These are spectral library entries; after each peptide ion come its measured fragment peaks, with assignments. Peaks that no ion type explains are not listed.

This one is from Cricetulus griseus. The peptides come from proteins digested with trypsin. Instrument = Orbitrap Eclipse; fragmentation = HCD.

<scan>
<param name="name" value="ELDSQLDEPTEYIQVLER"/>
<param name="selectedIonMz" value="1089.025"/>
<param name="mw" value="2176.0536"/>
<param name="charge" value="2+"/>
<mass_to_charge>175.119 203.068 215.139 216.098 225.122 227.102 243.132 304.163 313.113 331.124 340.151 358.160 417.242 427.183 444.206 445.194 516.311 555.238 573.253 627.342 644.373 668.322 669.315 686.332 757.452 783.359 801.360 912.392 920.519 930.396 1049.549 1150.596 1229.659 1247.661 1358.694 1376.708 1473.737 1491.730 1604.810</mass_to_charge>
<y>761 315 657 653 272 335 425 421 448 333 1111 492 1581 652 1005 459 1058 1304 749 261 1193 637 297 702 784 347 530 581 1019 495 637 360 507 10000 658 2861 367 5425 3125</y>
<annotation>"y1" "int. DS" "a2" "int. SQ" "b2-H2O" "int. EP" "b2" "y2" "int. DSQ-H2O" "int. DSQ" "b3-H2O" "b3" "y3" "b4-H2O" "int. LDSQ" "b4" "y4" "b5-H2O" "b5" "y5-NH3" "y5" "b6-H2O" "b6-NH3" "b6" "y6" "b7-H2O" "b7" "b8-H2O" "y7" "b8" "y8" "y9" "y10-H2O" "y10" "y11-H2O" "y11" "y12-H2O" "y12" "y13"</annotation>
</scan>
Probability: 0.99

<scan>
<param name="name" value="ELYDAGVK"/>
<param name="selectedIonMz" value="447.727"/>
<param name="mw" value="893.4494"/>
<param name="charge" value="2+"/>
<mass_to_charge>102.055 129.102 130.086 136.075 147.113 215.139 243.133 244.092 246.180 279.098 303.201 326.667 374.238 438.728 489.266 503.215 652.328 748.383</mass_to_charge>
<y>1284 5137 2695 10000 5757 3223 560 679 743 925 893 1965 2810 433 3403 475 3972 782</y>
<annotation>"a1" "y1-H2O" "y1-NH3" "immonium Y" "y1" "a2" "b2" "int. DAG" "y2" "int. YD" "y3" "y6 2+" "y4" "p-H2O 2+" "y5" "b4-H2O" "y6" "y7-NH3"</annotation>
</scan>
Probability: 0.90

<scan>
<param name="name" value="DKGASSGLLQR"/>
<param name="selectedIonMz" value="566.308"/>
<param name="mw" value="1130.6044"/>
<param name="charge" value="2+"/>
<mass_to_charge>129.066 175.119 226.118 244.131 283.141 301.150 344.193 372.190 508.795 557.305 557.795 586.371 673.396 760.430 831.467 888.489</mass_to_charge>
<y>342 1792 3799 1445 528 485 472 688 2101 1410 2109 632 1715 3965 2505 10000</y>
<annotation>"int. GA" "y1" "b2-H2O" "b2" "b3-H2O" "b3" "a4" "b4" "y10 2+" "p-H2O 2+" "p-NH3 2+" "y5" "y6" "y7" "y8" "y9"</annotation>
</scan>
Probability: 0.99

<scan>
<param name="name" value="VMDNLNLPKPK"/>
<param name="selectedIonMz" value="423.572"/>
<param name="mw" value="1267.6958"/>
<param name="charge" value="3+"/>
<mass_to_charge>147.113 203.121 226.154 231.115 244.165 339.241 361.118 462.284 469.313 519.799 576.811 582.401 585.319 696.445 809.524</mass_to_charge>
<y>2686 9082 6401 963 10000 887 1981 1210 7910 1486 1003 2086 1791 4031 2372</y>
<annotation>"y1" "a2" "y2-H2O" "b2" "y2" "int. LPK" "int. MDN" "y8 2+" "y4" "y9 2+" "y10-NH3 2+" "y5" "y10 2+" "y6" "y7"</annotation>
</scan>
Probability: 0.99

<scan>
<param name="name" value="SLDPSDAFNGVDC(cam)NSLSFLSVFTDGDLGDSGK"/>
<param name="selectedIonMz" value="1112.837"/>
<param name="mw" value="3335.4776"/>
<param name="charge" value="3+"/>
<mass_to_charge>291.164 300.118 316.150 406.191 415.142 463.217 556.249 576.293 615.257 686.296 748.346 833.370 845.363 863.372 947.420 964.418 1086.483 1093.471 1094.483 1103.493 1104.502 1210.555 1297.599 1298.596 1410.678 1762.715</mass_to_charge>
<y>2978 2679 3148 1387 1458 5379 1335 2686 1447 4387 6883 4447 1719 4229 2406 10000 2472 2036 2813 4578 4842 3944 7741 8277 2448 2525</y>
<annotation>"y3" "int. DPS" "b3" "y4" "int. DPSD" "y5" "y11 2+" "y6" "b6" "b7" "y8" "b8" "y9-H2O" "y9" "b9" "y10" "b11-NH3" "y11-H2O" "y11-NH3" "b11" "b11 iso1" "y12" "y13" "y13 iso1" "y14" "b17-NH3"</annotation>
</scan>
Probability: 0.90

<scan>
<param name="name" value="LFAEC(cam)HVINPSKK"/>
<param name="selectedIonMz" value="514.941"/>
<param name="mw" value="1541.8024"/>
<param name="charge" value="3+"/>
<mass_to_charge>233.164 261.160 313.187 459.290 541.791 573.339 606.316 641.830 686.418 715.362 785.484 922.546</mass_to_charge>
<y>6549 1511 861 2236 2498 1132 1250 10000 1801 6855 1312 1306</y>
<annotation>"a2" "b2" "int. PSK" "y4" "y9 2+" "y5" "y10 2+" "y11 2+" "y6" "y12 2+" "y7" "y8"</annotation>
</scan>
Probability: 0.99